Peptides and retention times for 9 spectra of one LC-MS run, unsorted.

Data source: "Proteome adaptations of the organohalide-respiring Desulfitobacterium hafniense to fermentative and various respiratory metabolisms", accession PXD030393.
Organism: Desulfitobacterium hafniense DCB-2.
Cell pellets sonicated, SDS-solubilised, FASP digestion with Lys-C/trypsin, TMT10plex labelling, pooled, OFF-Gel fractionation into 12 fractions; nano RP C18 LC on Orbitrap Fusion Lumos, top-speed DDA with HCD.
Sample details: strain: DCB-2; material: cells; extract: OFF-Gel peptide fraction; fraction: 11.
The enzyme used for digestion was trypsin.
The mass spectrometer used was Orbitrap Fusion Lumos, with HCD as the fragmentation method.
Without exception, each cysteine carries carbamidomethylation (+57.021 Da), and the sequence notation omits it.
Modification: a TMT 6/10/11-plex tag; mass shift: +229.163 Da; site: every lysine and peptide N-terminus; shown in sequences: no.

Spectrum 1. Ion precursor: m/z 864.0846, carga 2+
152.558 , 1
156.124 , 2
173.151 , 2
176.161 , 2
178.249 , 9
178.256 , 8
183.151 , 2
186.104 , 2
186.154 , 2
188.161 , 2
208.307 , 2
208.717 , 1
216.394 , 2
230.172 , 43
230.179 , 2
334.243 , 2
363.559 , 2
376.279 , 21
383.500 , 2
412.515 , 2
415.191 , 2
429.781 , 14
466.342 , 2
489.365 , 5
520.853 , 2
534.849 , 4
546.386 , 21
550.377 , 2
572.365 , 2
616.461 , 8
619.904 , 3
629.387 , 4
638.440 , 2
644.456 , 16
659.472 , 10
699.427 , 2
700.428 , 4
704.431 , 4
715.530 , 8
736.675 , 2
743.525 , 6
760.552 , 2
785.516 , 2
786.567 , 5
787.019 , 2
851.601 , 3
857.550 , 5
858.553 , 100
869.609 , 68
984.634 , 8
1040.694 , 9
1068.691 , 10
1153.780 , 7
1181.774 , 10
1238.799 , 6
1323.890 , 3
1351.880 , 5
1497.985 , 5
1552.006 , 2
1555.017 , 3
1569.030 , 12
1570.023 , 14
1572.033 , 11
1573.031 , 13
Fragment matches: 376.279 (y1 +K), 489.365 (y2 +L), 546.386 (y3 +G), 659.472 (y4 +L), 869.609 (y6 +PL), 984.634 (y7 +D), 644.456 (b2 +GK), 743.525 (b3 +V), 858.553 (b4 +D), 1068.691 (b6 +PL), 534.849 (b6 2+), 1181.774 (b7 +L), 1238.799 (b8 +G), 619.904 (b8 2+), 1351.880 (b9 +L), 616.461 (a2), 715.530 (a3), 1040.694 (a6), 1153.780 (a7), 1323.890 (a9), 572.365 (internal KVD), 230.172 (whole tag)
Proposed sequence: GKVDPLLGLK (secure, 99%)
Recorded at 91.8 min

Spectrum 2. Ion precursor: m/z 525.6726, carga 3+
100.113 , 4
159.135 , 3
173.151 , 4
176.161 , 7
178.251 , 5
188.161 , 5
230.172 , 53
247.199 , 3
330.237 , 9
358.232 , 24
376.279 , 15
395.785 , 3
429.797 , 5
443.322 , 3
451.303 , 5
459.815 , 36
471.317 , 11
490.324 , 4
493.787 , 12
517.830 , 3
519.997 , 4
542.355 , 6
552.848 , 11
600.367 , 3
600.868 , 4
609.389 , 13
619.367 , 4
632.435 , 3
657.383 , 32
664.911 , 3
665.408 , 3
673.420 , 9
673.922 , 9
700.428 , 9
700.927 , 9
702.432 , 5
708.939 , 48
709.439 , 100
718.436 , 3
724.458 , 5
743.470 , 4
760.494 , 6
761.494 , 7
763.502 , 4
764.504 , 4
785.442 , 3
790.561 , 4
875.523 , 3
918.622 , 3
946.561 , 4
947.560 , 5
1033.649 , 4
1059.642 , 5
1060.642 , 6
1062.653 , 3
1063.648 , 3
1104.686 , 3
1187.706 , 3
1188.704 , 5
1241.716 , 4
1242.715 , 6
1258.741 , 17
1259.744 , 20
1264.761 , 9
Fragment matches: 376.279 (y1 +K), 790.561 (y3 +GK), 395.785 (y3 2+), 918.622 (y4 +Q), 459.815 (y4 2+), 1033.649 (y5 +D), 1104.686 (y6 +A), 552.848 (y6 2+), 609.389 (y7 2+ +L), 358.232 (b1 +Q), 471.317 (b2 +L), 542.355 (b3 +A), 657.383 (b4 +D), 785.442 (b5 +Q), 600.367 (b7 2+ +GK), 451.303 (y4-NH3 2+), 330.237 (a1), 443.322 (a2), 519.997 (parent-NH3 3+), 230.172 (whole tag), 600.868 (b7 2+ 13C)
Proposed sequence: QLADQGKK (secure, 99%)
Recorded at 56.7 min

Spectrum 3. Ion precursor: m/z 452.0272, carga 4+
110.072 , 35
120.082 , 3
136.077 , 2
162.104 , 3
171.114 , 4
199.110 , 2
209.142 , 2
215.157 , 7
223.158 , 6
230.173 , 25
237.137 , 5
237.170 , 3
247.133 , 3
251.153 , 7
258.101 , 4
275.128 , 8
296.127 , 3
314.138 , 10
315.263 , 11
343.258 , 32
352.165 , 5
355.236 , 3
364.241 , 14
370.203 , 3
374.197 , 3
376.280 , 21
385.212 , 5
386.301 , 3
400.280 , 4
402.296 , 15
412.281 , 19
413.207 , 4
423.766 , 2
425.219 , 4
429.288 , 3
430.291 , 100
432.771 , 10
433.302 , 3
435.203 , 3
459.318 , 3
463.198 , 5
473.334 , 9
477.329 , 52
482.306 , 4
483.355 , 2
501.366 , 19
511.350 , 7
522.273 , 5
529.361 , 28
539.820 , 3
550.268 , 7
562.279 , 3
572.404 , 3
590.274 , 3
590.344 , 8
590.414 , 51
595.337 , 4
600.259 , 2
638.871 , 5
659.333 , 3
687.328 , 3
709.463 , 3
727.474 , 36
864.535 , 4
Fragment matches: 376.280 (y1 +K), 477.329 (y2 +T), 590.414 (y3 +L), 727.474 (y4 +H), 364.241 (y4 2+), 864.535 (y5 +H), 432.771 (y5 2+), 482.306 (y6 2+ +V), 539.820 (y7 2+ +D), 590.344 (y8 2+ +T), 638.871 (y9 2+ +P), 343.258 (b1 +L), 430.291 (b2 +S), 529.361 (b3 +V), 459.318 (y2-H2O), 572.404 (y3-H2O), 709.463 (y4-H2O), 355.236 (y4-H2O 2+), 423.766 (y5-H2O 2+), 412.281 (b2-H2O), 511.350 (b3-H2O), 315.263 (a1), 402.296 (a2), 501.366 (a3), 171.114 (internal PT-CO), 199.110 (internal PT), 209.142 (internal VH-CO), 223.158 (internal HL-CO), 237.137 (internal VH), 247.133 (internal HH-CO), 251.153 (internal HL), 275.128 (internal HH), 296.127 (internal PTD-H2O), 314.138 (internal PTD), 352.165 (internal DVH), 374.197 (internal VHH), 385.212 (internal SVPT), 413.207 (internal VPTD), 550.268 (internal PTDVH), 687.328 (internal PTDVHH), 110.072 (imm. H), 230.173 (whole tag)
Proposed sequence: LSVPTDVHHLTK (secure, 99%)
Recorded at 75.5 min

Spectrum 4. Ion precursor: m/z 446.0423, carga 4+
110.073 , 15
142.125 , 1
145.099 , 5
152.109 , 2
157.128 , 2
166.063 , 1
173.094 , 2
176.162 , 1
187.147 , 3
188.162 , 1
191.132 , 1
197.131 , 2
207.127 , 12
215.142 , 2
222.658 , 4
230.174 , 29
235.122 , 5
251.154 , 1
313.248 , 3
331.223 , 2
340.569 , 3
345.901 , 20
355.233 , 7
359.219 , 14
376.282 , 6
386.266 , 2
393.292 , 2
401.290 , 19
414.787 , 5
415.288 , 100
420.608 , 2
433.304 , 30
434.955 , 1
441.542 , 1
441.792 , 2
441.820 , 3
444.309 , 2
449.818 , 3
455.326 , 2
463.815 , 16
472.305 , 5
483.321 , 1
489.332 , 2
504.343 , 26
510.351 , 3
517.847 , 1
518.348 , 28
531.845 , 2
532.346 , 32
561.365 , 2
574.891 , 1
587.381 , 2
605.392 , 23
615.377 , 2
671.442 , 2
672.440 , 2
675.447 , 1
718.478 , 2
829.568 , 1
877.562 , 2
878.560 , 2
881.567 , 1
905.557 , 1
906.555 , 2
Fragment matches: 376.282 (y1 +K), 433.304 (y2 +G), 504.343 (y3 +A), 605.392 (y4 +T), 718.478 (y5 +L), 359.219 (b1 +E), 472.305 (b2 +I), 829.568 (b3 +K), 415.288 (b3 2+), 463.815 (b4 2+ +P), 532.346 (b5 2+ +H), 355.233 (b5 3+), 587.381 (y4-H2O), 331.223 (a1), 444.309 (a2), 441.542 (parent-H2O 4+), 441.792 (parent-NH3 4+), 145.099 (internal TA-CO), 173.094 (internal TA), 187.147 (internal LT-CO), 197.131 (internal LT-H2O), 207.127 (internal PH-CO), 215.142 (internal LT), 235.122 (internal PH), 251.154 (internal HL), 455.326 (internal KP), 110.073 (imm. H), 230.174 (whole tag)
Proposed sequence: EIKPHLTAGK (secure, 99%)
Recorded at 65.9 min

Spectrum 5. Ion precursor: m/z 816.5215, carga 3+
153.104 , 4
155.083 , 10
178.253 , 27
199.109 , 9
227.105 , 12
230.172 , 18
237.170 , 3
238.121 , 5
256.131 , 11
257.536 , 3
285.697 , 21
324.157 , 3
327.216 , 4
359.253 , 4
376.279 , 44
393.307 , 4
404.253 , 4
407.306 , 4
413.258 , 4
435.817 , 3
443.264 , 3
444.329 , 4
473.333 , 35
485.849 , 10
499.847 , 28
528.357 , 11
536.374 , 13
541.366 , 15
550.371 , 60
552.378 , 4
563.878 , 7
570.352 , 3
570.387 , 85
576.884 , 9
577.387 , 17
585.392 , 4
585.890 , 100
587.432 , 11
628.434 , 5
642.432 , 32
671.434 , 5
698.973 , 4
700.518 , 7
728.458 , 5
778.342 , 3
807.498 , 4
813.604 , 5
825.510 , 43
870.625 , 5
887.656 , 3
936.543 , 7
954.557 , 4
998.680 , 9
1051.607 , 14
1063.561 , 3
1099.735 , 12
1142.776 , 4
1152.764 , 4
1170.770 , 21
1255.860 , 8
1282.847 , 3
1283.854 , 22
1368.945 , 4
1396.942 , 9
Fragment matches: 376.279 (y1 +K), 473.333 (y2 +P), 237.170 (y2 2+), 570.387 (y3 +P), 285.697 (y3 2+), 671.434 (y4 +T), 728.458 (y5 +G), 825.510 (y6 +P), 413.258 (y6 2+), 954.557 (y7 +E), 1051.607 (y8 +P), 587.432 (b1 +K), 700.518 (b2 +L), 813.604 (b3 +I), 407.306 (b3 2+), 870.625 (b4 +G), 435.817 (b4 2+), 998.680 (b5 +Q), 499.847 (b5 2+), 1099.735 (b6 +T), 550.371 (b6 2+), 1170.770 (b7 +A), 585.890 (b7 2+), 1283.854 (b8 +L), 642.432 (b8 2+), 1396.942 (b9 +L), 698.973 (b9 2+), 359.253 (y1-NH3), 552.378 (y3-H2O), 327.216 (y4-H2O 2+), 807.498 (y6-H2O), 404.253 (y6-H2O 2+), 936.543 (y7-H2O), 541.366 (b6-H2O 2+), 1152.764 (b7-H2O), 576.884 (b7-H2O 2+), 1142.776 (a7), 1255.860 (a8), 1368.945 (a9), 155.083 (internal PG), 199.109 (internal TP), 227.105 (internal PE), 238.121 (internal PGT-H2O), 256.131 (internal PGT), 324.157 (internal PEP), 230.172 (whole tag)
Proposed sequence: KLIGQTALLPEPGTPPK (secure, 99%)
Recorded at 93.1 min

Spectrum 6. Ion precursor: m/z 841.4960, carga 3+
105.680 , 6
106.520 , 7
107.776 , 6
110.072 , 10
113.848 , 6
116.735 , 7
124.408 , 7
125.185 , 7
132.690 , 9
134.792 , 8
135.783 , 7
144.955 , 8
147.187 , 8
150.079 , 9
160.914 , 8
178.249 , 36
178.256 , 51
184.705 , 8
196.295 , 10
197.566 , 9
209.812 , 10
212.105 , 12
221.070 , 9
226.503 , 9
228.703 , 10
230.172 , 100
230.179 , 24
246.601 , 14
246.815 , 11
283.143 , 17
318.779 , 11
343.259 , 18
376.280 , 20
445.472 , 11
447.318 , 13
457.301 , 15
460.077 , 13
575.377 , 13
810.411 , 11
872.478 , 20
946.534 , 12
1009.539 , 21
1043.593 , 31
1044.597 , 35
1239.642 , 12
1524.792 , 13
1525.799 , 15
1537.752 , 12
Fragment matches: 376.280 (y1 +K), 447.318 (y2 +A), 575.377 (y3 +Q), 946.534 (y6 +NAW), 1043.593 (y7 +P), 343.259 (b1 +I), 457.301 (b2 +N), 872.478 (b6), 1009.539 (b7 +H), 283.143 (internal PNA), 110.072 (imm. H), 230.172 (whole tag), 1044.597 (y7 13C)
Proposed sequence: INANTEHLKPNAWQAK (secure, 99%)
Recorded at 74.8 min

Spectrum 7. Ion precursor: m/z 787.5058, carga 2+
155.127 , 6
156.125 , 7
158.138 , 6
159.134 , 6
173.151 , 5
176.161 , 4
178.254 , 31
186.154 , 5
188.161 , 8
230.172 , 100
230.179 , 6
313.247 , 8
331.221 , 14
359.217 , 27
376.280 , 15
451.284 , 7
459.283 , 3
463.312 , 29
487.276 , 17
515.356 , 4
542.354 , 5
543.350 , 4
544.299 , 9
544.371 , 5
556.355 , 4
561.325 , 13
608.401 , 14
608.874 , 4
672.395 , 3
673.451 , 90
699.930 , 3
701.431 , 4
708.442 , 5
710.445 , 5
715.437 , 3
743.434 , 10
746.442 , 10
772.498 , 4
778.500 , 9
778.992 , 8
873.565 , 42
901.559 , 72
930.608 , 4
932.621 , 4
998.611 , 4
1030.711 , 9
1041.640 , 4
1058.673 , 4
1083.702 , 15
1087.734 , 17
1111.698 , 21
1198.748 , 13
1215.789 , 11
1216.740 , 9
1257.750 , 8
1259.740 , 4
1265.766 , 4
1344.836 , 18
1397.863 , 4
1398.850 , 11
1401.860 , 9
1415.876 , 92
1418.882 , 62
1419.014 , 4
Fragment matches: 376.280 (y1 +K), 463.312 (y2 +S), 673.451 (y4 +PI), 1030.711 (y5 +K), 1087.734 (y6 +G), 544.371 (y6 2+), 1215.789 (y7 +Q), 608.401 (y7 2+), 359.217 (b1 +E), 487.276 (b2 +Q), 544.299 (b3 +G), 901.559 (b4 +K), 451.284 (b4 2+), 998.611 (b5 +P), 1111.698 (b6 +I), 556.355 (b6 2+), 331.221 (a1), 459.283 (a2), 873.565 (a4), 1083.702 (a6), 778.500 (parent-H2O 2+), 778.992 (parent-NH3 2+), 543.350 (internal QGK), 230.172 (whole tag)
Proposed sequence: EQGKPISK (secure, 99%)
Recorded at 58.4 min

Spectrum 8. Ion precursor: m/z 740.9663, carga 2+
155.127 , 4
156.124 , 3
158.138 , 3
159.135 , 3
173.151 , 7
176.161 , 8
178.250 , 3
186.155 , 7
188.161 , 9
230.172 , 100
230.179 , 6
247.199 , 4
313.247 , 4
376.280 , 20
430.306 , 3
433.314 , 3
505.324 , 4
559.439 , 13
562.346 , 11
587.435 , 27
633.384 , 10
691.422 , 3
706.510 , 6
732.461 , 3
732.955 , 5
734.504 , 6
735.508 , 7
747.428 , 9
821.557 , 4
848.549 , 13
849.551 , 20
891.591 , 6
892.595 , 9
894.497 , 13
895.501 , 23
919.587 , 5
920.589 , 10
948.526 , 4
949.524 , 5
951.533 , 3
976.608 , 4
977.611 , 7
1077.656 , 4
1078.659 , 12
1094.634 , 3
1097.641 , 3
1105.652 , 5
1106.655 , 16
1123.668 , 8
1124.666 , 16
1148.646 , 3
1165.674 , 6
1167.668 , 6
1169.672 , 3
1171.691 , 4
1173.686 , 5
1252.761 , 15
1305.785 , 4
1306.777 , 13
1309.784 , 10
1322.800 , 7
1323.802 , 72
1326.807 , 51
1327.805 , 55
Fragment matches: 376.280 (y1 +K), 505.324 (y2 +E), 562.346 (y3 +G), 633.384 (y4 +A), 747.428 (y5 +N), 894.497 (y6 +F), 587.435 (b1 +K), 734.504 (b2 +F), 848.549 (b3 +N), 919.587 (b4 +A), 976.608 (b5 +G), 1105.652 (b6 +E), 559.439 (a1), 706.510 (a2), 891.591 (a4), 1077.656 (a6), 230.172 (whole tag)
Proposed sequence: KFNAGEK (secure, 99%)
Recorded at 60.9 min

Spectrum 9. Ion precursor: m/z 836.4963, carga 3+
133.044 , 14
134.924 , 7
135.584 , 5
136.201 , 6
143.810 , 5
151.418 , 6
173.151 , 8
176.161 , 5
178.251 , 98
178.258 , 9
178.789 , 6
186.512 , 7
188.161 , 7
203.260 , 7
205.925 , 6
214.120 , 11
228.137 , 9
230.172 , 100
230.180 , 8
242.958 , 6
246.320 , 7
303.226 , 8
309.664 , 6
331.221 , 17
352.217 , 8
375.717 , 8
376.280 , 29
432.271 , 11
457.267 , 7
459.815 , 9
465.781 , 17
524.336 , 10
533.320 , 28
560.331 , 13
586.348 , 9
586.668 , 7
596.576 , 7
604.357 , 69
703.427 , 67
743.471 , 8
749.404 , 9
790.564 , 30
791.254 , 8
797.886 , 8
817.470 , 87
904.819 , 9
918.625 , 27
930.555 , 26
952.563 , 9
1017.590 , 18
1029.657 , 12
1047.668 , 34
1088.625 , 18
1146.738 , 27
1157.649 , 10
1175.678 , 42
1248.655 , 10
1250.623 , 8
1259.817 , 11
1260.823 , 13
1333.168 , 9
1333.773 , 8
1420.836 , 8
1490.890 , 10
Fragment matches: 376.280 (y1 +K), 790.564 (y3 +GK), 918.625 (y4 +Q), 459.815 (y4 2+), 1047.668 (y5 +E), 524.336 (y5 2+), 1146.738 (y6 +V), 1259.817 (y7 +L), 1490.890 (y9 +AC), 952.563 (y13 2+), 331.221 (b1 +T), 432.271 (b2 +T), 533.320 (b3 +T), 604.357 (b4 +A), 703.427 (b5 +V), 817.470 (b6 +N), 930.555 (b7 +L), 1017.590 (b8 +S), 1088.625 (b9 +A), 1248.655 (b10 +C), 1029.657 (y5-H2O), 586.348 (b4-H2O), 303.226 (a1), 214.120 (internal VN), 228.137 (internal NL), 133.044 (imm. C(cam)), 230.172 (whole tag), 1260.823 (y7 13C)
Proposed sequence: TTTAVNLSACLVEQGKK (secure, 99%)
Recorded at 88.0 min